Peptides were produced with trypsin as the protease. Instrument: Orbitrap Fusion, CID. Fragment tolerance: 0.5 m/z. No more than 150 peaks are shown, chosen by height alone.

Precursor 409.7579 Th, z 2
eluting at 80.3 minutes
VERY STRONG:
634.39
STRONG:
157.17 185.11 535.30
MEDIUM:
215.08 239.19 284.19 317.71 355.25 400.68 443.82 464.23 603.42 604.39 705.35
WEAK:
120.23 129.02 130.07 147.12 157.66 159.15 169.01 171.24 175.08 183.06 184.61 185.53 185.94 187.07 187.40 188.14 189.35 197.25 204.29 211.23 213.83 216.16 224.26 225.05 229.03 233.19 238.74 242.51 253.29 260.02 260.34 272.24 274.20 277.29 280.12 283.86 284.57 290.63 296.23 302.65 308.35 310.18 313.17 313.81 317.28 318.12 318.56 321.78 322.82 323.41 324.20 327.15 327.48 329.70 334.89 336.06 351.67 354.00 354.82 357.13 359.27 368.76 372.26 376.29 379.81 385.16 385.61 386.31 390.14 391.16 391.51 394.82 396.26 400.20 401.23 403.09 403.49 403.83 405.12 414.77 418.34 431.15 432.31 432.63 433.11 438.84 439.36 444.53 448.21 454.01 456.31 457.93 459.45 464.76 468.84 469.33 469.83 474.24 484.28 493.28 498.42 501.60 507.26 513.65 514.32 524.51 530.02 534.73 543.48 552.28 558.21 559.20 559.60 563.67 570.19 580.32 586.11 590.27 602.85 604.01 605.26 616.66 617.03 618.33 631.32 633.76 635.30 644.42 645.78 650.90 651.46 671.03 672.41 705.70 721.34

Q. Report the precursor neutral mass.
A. Multiplying (m/z − 1.00728) by 2 gives a neutral mass of 817.501 Da.

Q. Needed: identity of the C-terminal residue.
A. K (lysine).

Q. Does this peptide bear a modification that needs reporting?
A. None.

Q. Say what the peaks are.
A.
464.23	y4
535.30	y5 +A
634.39	y6 +V
317.71	y6++
705.35	y7 +A
185.11	b2 +LA
284.19	b3 +V
355.25	b4 +A
672.41	b7 +GFL
157.17	a2
400.68	p-H2O++
635.30	y6 13C

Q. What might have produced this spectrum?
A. LAVAGFLK (confidence 99%)

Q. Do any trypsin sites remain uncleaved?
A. None present.

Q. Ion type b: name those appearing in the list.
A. b2, b3, b4 and b7.